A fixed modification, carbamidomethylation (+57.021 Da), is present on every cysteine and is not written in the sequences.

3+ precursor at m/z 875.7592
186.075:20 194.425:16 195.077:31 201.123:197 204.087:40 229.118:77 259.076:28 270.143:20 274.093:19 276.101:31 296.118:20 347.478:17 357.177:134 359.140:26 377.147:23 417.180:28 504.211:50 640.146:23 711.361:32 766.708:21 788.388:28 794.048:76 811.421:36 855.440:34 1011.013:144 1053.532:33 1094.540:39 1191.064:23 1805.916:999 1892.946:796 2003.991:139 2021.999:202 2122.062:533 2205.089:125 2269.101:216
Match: DIQM(ox)TQTPSSLSASLGDRVSISCR
Reliability: probable, 90%
Modified residues: oxidation on M4 | Matched intensity: 58% | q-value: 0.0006 | Observed mass: 2624.256 Da | Residues whose order the peaks leave open: D1-I2, T7-V19, S20-R24
Peak assignments: 201.12 (a2), 229.12 (b2), 276.10 (int QM(ox)), 357.18 (b3), 359.14 (int QM(ox)T-H2O), 377.15 (int QM(ox)T), 504.21 (b4), 1011.01 (y19++), 1892.95 (y18), 2003.99 (b19), 2122.06 (y20), 2205.09 (y21-CH4SO), 2269.10 (y21)

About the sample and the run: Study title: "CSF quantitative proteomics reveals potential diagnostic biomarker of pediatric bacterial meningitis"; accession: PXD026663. Organism of origin: Homo sapiens. Sample details: material: cerebrospinal fluid. The peptides come from proteins digested with trypsin. The data come from Q Exactive. The software merged each recognised isotope cluster into one peak at charge 1.